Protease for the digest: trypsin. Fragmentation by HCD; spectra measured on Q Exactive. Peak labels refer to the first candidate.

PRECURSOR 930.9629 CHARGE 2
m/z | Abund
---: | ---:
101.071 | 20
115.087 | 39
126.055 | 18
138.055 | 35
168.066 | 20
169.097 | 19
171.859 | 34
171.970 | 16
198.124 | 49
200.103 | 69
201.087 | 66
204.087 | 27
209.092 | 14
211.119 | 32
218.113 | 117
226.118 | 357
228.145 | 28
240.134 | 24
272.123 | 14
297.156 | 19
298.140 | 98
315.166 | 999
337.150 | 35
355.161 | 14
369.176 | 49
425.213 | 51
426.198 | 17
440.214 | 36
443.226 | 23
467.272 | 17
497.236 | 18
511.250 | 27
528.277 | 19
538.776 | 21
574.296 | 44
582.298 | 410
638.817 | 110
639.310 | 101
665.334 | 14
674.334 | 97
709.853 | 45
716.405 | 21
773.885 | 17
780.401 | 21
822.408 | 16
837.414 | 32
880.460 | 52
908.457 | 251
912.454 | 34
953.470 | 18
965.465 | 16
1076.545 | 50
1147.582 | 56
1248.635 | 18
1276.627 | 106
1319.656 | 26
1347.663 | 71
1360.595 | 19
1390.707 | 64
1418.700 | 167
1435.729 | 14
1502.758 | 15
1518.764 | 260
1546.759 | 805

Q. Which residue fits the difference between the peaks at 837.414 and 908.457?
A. Observed difference: 71.043. Matching residue: alanine (A). Residue mass: 71.037.

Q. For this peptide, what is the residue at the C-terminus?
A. Alanine [A].

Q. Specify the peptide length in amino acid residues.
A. 20 residues long.

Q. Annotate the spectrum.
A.
ion	m/z
y2 +QA	218.113
y3 +P	315.166
y4 +Q	443.226
y10	953.470
b2 +AR	228.145
b5 +PAA	467.272
b6 +D	582.298
b8 +PT	780.401
b9 +G	837.414
b10 +A	908.457
b12 +PA	1076.545
b12++	538.776
b13 +A	1147.582
b13++	574.296
b14 +E	1276.627
b14++	638.817
b15 +A	1347.663
b15++	674.334
b16 +A	1418.700
b16++	709.853
b17 +Q	1546.759
b17++	773.885
b18++ +P	822.408
y2-H2O	200.103
y2-NH3	201.087
y3-H2O	297.156
y3-NH3	298.140
y4-H2O	425.213
y4-NH3	426.198
y5-NH3	497.236
b2-NH3	211.119
b15-H2O++	665.334
a10	880.460
a14	1248.635
a16	1390.707
a17	1518.764
int PA	169.097
int QP-CO	198.124
int QP	226.118
int PAA	240.134
int AAE	272.123
int PAAD	355.161
int PAAE	369.176
int PAAEA	440.214
int PAAEAA	511.250
immonium Q	101.071

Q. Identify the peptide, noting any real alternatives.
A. ARPAADPTGAPAAEAAQPQA (prob. 0.99)

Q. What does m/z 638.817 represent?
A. Peak m/z 638.817 -> b14++: the first 14 residues (ARPAADPTGAPAAE), charge 2+.